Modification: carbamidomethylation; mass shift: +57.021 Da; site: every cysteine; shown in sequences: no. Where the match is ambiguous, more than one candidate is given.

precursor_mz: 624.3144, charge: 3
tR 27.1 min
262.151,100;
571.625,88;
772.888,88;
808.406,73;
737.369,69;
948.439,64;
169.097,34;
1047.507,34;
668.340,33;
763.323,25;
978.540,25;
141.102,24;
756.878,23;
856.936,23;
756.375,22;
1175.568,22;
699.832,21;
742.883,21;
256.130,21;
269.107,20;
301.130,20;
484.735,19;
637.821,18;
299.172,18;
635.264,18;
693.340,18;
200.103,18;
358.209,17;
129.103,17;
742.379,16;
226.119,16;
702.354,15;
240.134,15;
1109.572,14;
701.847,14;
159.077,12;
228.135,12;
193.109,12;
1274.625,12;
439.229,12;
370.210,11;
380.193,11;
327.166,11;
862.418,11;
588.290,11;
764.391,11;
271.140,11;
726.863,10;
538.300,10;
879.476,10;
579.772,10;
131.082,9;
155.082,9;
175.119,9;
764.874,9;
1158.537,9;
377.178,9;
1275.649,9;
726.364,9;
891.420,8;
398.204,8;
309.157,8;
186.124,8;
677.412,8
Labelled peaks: y1 175.119 | y2 262.151 | y3 377.178 | y5 635.264 | y6 763.323 | y7 891.420 | y8 948.439 | y9 1047.507 | y10 1175.568 | y10^2 588.290 | y11 1274.625 | y11^2 637.821 | y12^2 701.847 | y13^2 737.369 | y14^2 772.888 | y15^2 808.406 | y16^2 856.936 | y16^3 571.625 | b2 159.077 | b3 256.130 | b4 327.166 | b5 398.204 | y10-NH3 1158.537 | y10-NH3^2 579.772 | y12-NH3^2 693.340 | b4-H2O 309.157 | b5-H2O 380.193 | a2 131.082 | a3 228.135 | a4 299.172 | a5 370.210 | internal-PA-CO 141.102 | internal-GP 155.082 | internal-PA 169.097 | internal-GK 186.124 | internal-AQ 200.103 | internal-GPA 226.119 | internal-PAA 240.134 | internal-AAQ 271.140 | internal-PAAAQ 439.229 | internal-PAAAQV 538.300 | y12^2 iso1 702.354
Candidate sequences:
  TGPAAAQVQVGKQEEDSR [99%]
Calculated monoisotopic mass: 1869.9181 Da | Precursor mass error: +1.8 ppm | Bond coverage: 15 of 17 | Species: Homo sapiens | Stretches of unproven order: T1-G2

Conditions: Organism of origin: Homo sapiens. The sample: treatment: SP1 motif DNA; method: label-free; digestion: trypsin and LysC. The digest was prepared with trypsin. Precursor fragmentation: HCD.